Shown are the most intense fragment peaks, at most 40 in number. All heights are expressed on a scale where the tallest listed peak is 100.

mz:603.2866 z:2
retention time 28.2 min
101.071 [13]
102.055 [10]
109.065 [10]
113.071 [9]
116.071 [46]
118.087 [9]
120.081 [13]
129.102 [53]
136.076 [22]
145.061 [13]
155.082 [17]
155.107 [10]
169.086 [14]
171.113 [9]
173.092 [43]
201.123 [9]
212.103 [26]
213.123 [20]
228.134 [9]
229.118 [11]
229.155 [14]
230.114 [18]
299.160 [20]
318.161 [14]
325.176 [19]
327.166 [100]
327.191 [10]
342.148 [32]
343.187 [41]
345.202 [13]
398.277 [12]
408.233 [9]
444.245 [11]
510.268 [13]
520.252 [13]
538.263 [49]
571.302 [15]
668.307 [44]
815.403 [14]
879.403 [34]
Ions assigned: 116.071: y1 +P, 173.092: y2 +G, 230.114: y3 +G, 327.166: y4 +P, 668.307: y7 +PPM(ox), 538.263: b7, 879.403: b10 +PPM(ox), 155.082: y2-18, 212.103: y3-18, 520.252: b7-18, 815.403: b10-64, 510.268: a7, 145.061: int SG, 342.148: int PPM(ox)
Call: PSGPAGAPPM(ox)PGGP (good, 90%)
Mass error: +3.3 ppm; Intensity explained: 54%; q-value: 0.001; Protein: MAPK-interacting and spindle-stabilizing protein-like (Mapk1ip1l, Q8BH93); Protein's organism: Mus musculus; Measured neutral mass: 1204.559 Da

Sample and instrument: The sample analysed here came from Mus musculus. Sample details: material: brain; strain: C57BL/KS; genotype: Lepr db/+; health: lean control; time: age 15 weeks. Prep note: protease digestion skipped. The experiment used HCD for fragmentation.